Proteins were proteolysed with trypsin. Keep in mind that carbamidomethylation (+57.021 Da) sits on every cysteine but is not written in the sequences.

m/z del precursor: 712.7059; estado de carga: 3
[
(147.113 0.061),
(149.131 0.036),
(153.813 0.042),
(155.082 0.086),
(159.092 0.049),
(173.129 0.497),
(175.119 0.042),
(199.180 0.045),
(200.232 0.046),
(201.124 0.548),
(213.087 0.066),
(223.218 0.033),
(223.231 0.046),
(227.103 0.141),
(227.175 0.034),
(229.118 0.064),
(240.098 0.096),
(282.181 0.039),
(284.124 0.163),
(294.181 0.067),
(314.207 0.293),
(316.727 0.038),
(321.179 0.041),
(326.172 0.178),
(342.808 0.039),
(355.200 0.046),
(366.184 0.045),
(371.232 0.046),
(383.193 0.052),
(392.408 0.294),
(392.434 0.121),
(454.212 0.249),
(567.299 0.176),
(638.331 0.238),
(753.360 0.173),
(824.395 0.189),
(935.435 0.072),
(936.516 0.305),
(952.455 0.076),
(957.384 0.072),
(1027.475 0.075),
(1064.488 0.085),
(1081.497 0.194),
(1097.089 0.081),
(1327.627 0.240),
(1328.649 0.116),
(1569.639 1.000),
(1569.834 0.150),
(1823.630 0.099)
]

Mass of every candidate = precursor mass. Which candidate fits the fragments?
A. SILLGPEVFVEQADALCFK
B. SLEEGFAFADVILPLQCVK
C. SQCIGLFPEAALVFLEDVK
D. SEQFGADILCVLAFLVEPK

It's A: SILLGPEVFVEQADALCFK.

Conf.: 0.99
Fragment ions:
y1 147.113
y2 294.181
y3 454.212
y4 567.299
y5 638.331
y6 753.360
y7 824.395
y8 952.455
y9 1081.497
y11 1327.627
b2 201.124
b3 314.207
y8-NH3 935.435
a2 173.129
GP internal 155.082
IL-CO internal 199.180
PE internal 227.103
IL internal 227.175
EV internal 229.118
GPE internal 284.124
PEV internal 326.172
GPEV internal 383.193